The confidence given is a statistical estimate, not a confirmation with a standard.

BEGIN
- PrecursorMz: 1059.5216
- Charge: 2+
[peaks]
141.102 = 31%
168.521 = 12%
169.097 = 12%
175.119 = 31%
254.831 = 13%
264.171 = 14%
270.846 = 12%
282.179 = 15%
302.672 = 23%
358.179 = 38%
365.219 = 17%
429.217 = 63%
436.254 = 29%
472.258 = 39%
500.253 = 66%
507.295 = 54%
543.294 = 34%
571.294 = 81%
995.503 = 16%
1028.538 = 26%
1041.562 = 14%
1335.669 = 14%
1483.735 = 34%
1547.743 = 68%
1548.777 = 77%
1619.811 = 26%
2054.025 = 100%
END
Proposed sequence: APLM(+15.99)AAPDWEEKEM(+15.99)ALRK (0.90)
Matched intensity: 60%
Bond coverage: 6 of 17
Species: Brachypodium distachyon
Observed mass: 2117.029 Da
Order not fixed by the main ion series: A1-P2, P7-D8, W9-K18
Explained peaks:
  1335.669 y10
  1547.743 y12
  169.097 b2
  282.179 b3
  429.217 b4
  500.253 b5
  571.294 b6
  264.171 b3-H2O
  365.219 b4-CH4SO
  436.254 b5-CH4SO
  507.295 b6-CH4SO
  141.102 a2
  472.258 a5
  543.294 a6
  358.179 internal PLM(+15.99)

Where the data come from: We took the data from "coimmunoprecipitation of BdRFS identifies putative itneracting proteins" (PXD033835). The analysed material came from Brachypodium distachyon. Experimental condition: material: leaf; health: healthy; extract: co-immunoprecipitation eluate, in-gel trypsin digest. The digest was prepared with trypsin. Mass spectrometer used: Q Exactive HF. Note that fragments of known charge are reported as if singly charged.